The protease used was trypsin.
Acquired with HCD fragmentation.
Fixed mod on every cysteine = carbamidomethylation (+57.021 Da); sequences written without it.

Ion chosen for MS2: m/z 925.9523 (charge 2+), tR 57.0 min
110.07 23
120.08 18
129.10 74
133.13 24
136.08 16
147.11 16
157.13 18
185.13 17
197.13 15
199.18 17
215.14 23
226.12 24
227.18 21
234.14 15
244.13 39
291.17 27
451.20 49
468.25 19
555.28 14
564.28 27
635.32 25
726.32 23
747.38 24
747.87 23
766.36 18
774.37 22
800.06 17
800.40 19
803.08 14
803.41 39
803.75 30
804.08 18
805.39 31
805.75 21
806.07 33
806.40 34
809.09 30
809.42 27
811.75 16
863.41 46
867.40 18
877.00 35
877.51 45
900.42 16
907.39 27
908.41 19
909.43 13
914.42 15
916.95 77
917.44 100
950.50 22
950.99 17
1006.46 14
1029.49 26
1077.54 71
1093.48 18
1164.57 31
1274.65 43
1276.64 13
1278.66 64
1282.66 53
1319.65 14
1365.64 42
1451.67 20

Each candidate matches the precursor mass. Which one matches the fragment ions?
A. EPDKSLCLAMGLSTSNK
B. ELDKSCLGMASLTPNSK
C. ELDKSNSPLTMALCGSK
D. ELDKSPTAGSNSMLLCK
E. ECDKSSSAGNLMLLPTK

C - ELDKSNSPLTMALCGSK. Matched b and y fragment ions: 1 for A, 4 for B, 13 for C, 3 for D and 1 for E.

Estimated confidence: 0.99
Ion assignments: 917.44 precursor-NH3++, 916.95 precursor-H2O++, 129.10 y1-H2O, 1077.54 y10, 451.20 y4, 1365.64 y13, 1164.57 y11, 564.28 y5, 291.17 y3, 635.32 y6, 747.38 y14++, 215.14 a2, 774.37 b7, 468.25 b4-H2O, 766.36 y7, 867.40 y8, 147.11 y1, 234.14 y2, 555.28 b5-H2O